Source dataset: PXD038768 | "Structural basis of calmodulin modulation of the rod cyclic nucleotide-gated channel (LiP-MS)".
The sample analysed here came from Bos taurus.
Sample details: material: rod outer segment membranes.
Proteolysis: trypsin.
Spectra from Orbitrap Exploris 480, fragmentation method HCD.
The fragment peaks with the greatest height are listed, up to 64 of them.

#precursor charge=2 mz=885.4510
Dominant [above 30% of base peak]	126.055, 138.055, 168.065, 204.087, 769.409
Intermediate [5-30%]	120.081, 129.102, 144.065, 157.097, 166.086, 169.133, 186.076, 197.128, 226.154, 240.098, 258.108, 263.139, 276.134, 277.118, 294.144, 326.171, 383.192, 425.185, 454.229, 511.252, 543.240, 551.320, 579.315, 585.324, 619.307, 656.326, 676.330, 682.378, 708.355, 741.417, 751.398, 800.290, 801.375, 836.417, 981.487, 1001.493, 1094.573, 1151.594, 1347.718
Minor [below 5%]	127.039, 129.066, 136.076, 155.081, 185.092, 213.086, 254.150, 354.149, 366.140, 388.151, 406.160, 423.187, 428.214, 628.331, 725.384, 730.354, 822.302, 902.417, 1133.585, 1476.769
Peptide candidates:
1. SPKDDLLPDLGPVEQF 99%
Chemical formula: C80H124N18O27
Calculated monoisotopic mass: 1768.8883 Da
Mass error: -0.5 ppm
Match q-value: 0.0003
Source protein: Retinal-specific phospholipid-transporting ATPase ABCA4 (ABCA4, F1MWM0)
Position in protein: 2171-2186
Cleavage: one end was not made by the enzyme
Order taken from the database: S1-P2, K3-D4, P8-D9, P12-V13
Ions assigned:
- imm. F, 120.081
- a2, 157.097
- y1, 166.086
- b2, 185.092
- int(GPV), 254.150
- y2-H2O, 276.134
- y2-NH3, 277.118
- y2, 294.144
- int(LPD), 326.171
- int(PDLG), 383.192
- y3-NH3, 406.160
- y3, 423.187
- b4, 428.214
- int(PVEQ), 454.229
- b5, 543.240
- int(PDLGPV), 579.315
- y5, 619.307
- a6, 628.331
- b6, 656.326
- y6, 676.330
- int(PKDDLL), 682.378
- a7, 741.417
- b7-H2O, 751.398
- b7, 769.409
- b9, 981.487
- y9, 1001.493
- b10, 1094.573
- b11-H2O, 1133.585
- b11, 1151.594
- b13, 1347.718
- b14, 1476.769